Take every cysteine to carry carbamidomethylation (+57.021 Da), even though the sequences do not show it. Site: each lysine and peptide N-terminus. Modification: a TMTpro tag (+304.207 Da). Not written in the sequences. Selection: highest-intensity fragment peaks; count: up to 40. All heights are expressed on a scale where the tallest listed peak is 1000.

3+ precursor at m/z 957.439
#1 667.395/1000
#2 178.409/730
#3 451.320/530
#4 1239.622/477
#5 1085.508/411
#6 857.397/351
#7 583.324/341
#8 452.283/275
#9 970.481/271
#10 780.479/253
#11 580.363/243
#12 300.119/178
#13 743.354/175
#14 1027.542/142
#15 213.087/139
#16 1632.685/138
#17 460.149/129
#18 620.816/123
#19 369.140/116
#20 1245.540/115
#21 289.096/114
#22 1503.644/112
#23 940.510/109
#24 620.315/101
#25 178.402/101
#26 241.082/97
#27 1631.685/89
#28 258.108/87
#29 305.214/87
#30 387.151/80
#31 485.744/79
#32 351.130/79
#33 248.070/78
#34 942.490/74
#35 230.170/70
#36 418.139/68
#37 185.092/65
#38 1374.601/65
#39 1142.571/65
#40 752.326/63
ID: FMCNLDCQEEPDSCISEK
Confidence: secure
PTMs: only the fixed ones | Formula: C106[13C]14H190N26[15N]4O42S4 | Monoisotopic mass: 2869.2888 Da | Backbone bonds with an ion: 15 of 17 | Protein: Alpha-galactosidase A (GLA, P06280) | Observed mass: 2869.295 Da | Order not fixed by the main ion series: Q8-E10
Peak identities:
ion	m/z
internal-PD-CO	185.092
internal-PD	213.087
internal-SC	248.070
internal-QE	258.108
internal-CQ	289.096
internal-PDS	300.119
cleaved tag	305.214
internal-QEE-H2O	369.140
internal-QEE	387.151
internal-CQE	418.139
y1+	451.320
b1+	452.283
internal-PDSC	460.149
y2+	580.363
b2+	583.324
y8++	620.315
y8++ iso1	620.816
y3+	667.395
b3+	743.354
y4+	780.479
b4+	857.397
y5+	940.510
a5+	942.490
b5+	970.481
y6+	1027.542
b6+	1085.508
y7+	1142.571
y8+	1239.622
b7+	1245.540
b10+	1631.685
b10+ iso1	1632.685

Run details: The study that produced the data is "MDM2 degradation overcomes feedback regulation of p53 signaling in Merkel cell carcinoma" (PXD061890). The material is from Homo sapiens. The sample was digested using trypsin. Fragmentation: HCD; instrument: Orbitrap Fusion Lumos.